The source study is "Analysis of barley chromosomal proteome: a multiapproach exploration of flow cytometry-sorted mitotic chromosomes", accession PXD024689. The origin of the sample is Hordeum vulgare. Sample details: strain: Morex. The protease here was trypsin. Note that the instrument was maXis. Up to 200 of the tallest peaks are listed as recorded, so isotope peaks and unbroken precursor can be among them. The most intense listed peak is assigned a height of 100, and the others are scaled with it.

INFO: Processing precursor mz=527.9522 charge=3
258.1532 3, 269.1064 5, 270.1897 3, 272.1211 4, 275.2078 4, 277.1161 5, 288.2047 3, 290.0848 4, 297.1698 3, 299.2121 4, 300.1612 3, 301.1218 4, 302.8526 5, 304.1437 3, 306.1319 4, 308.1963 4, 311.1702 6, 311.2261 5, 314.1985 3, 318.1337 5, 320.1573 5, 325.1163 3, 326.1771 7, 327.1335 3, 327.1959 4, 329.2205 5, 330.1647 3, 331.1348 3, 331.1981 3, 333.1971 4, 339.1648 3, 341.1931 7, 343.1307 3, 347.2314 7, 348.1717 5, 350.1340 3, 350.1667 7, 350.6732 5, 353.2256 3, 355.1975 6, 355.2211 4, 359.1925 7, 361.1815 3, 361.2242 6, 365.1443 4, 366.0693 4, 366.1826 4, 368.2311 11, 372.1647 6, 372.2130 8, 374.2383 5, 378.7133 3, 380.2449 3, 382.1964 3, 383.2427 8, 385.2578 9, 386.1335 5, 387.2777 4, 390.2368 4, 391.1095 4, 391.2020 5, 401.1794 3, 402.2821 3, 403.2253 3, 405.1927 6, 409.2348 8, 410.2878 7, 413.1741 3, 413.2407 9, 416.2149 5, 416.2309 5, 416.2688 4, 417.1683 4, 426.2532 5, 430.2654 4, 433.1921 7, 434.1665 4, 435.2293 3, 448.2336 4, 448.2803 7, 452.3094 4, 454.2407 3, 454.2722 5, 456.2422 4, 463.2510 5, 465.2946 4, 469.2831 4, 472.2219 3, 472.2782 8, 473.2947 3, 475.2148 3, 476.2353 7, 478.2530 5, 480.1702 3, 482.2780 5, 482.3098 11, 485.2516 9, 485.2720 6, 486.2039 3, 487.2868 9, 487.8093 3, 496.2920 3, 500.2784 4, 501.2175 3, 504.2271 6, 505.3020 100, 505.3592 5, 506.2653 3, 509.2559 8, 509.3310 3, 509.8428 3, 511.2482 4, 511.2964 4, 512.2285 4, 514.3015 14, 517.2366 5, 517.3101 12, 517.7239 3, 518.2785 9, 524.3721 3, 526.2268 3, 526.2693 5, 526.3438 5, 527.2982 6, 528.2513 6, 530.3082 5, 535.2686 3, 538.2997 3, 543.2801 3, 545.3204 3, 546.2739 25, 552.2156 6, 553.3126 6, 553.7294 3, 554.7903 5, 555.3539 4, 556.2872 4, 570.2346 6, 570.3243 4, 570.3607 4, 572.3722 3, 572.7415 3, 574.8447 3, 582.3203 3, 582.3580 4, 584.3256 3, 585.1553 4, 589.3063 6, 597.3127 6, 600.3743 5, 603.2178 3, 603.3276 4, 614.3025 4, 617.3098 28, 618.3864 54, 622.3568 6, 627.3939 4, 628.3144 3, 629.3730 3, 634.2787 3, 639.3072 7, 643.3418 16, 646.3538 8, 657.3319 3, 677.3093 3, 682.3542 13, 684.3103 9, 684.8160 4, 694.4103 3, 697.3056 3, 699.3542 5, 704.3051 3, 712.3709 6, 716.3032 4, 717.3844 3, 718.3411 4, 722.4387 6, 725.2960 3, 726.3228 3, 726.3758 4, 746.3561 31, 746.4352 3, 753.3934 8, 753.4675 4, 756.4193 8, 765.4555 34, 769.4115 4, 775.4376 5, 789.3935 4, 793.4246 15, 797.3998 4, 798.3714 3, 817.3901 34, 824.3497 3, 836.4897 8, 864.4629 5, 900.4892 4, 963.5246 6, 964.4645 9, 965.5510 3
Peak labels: 347.2314 (y3) | 448.2803 (y4) | 505.3020 (y5) | 618.3864 (y6) | 765.4555 (y7) | 836.4897 (y8) | 304.1437 (b2) | 433.1921 (b3) | 546.2739 (b4) | 617.3098 (b5) | 746.3561 (b6) | 817.3901 (b7) | 964.4645 (b8) | 329.2205 (y3-H2O) | 430.2654 (y4-H2O) | 487.2868 (y5-H2O) | 600.3743 (y6-H2O) | 482.2780 (b4-CH4SO) | 553.3126 (b5-CH4SO) | 682.3542 (b6-CH4SO) | 753.3934 (b7-CH4SO) | 405.1927 (a3) | 518.2785 (a4) | 789.3935 (a7) | 359.1925 (internal GTTV)
Call: M(ox)REIAEAFLGTTVK
Probability correct: 0.99
Modifications: oxidation on M1
Theoretical neutral mass: 1580.8232 Da
Mass error: +7.3 ppm
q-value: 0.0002
Source protein: Heat shock cognate 70 kDa protein (LOC123402646, A0A8I7BHK8)
Taxon: Hordeum vulgare
Order not fixed by the main ion series: M1-R2, T12-K14